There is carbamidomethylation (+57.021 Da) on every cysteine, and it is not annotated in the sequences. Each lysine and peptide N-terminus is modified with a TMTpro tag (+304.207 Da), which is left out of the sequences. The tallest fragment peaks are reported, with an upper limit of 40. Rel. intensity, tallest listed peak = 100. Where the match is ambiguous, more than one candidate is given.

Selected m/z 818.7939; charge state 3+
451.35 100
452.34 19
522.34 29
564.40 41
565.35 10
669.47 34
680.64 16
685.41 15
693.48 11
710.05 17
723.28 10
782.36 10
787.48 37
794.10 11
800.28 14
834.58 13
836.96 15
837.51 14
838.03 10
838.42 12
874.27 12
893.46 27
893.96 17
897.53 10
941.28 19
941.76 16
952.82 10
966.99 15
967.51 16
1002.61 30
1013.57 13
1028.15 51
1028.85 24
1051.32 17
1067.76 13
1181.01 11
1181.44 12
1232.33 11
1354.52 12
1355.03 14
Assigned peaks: 451.35 y1+ | 522.34 y2+ | 669.47 y3+ | 897.53 y5+ | 1067.76 y7+ | 834.58 y13++ | 787.48 b5+ | 1013.57 b7+ | 836.96 b14++ | 893.46 b15++ | 967.51 b16++ | 1002.61 b17++ | 685.41 b11-H2O++ | 452.34 y1+ isotope
Top hit: LAALNPESN(deam)TAGLDIFAK
Conf.: 95%
Mods: deamidation on N9
Precursor error: -2.6 ppm
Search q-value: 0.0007
Protein's organism: Homo sapiens
Order not shown by the fragments: L1-N5, P6-E7, S8-A11, G12-L13

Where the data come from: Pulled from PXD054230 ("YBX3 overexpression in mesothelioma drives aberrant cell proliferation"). Species: Homo sapiens. For digestion, trypsin was used. The instrument was Orbitrap Fusion Lumos, and the fragmentation method was CID. Fragment masses are of low resolution, good to about 0.5 m/z.